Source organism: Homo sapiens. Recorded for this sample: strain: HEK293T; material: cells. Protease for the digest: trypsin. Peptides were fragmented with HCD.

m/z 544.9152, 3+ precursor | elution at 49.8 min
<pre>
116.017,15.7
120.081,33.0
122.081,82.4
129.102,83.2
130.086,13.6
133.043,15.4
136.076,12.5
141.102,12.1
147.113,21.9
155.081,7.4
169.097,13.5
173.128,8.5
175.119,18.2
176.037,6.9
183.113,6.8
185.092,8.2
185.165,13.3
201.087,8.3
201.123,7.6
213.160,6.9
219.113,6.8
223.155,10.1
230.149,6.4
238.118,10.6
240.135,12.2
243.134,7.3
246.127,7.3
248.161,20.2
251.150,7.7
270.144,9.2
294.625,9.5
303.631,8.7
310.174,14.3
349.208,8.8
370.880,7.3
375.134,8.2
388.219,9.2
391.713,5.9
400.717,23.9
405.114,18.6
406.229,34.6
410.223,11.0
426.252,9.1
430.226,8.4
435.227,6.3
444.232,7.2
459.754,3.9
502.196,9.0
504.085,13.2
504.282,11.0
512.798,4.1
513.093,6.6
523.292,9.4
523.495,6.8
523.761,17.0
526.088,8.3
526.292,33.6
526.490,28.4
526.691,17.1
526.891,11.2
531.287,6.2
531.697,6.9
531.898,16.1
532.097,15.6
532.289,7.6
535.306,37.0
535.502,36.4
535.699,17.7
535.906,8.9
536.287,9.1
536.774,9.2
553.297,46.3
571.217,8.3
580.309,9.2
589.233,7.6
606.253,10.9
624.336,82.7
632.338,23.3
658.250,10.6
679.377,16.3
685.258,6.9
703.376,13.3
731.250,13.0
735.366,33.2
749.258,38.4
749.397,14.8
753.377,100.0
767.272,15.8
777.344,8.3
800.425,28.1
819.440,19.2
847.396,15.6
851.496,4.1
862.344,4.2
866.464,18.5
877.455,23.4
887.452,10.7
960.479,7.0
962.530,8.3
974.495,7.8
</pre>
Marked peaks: y1 147.113 | y2 248.161 | y3 349.208 | y4 406.229 | y5 553.297 | y6 624.336 | y7 753.377 | y8 866.464 | b6 767.272 | y1-H2O 129.102 | y1-NH3 130.086 | y4-H2O 388.219 | y7-H2O 735.366 | b2-H2O 240.135 | b4-H2O 502.196 | b5-H2O 589.233 | b6-H2O 749.258 | b6-H2O(2+) 375.134 | b7-H2O 862.344 | a2 230.149 | imm. F 120.081 | imm. C(cam) 133.043
Proposed peptide: EKM(ox)DSC(cam)IEAFGTTK, probability 99%
Modifications: oxidation on M3 and carbamidomethylation on C6; Molecular formula: C67H109N17O26S2; Bond coverage: 8 of 13; Protein match: DNA-directed RNA polymerase I subunit RPA49 (POLR1E, Q9GZS1); Organism: Homo sapiens; Precursor neutral mass: 1631.724 Da; Residues whose order the peaks leave open: E1-C6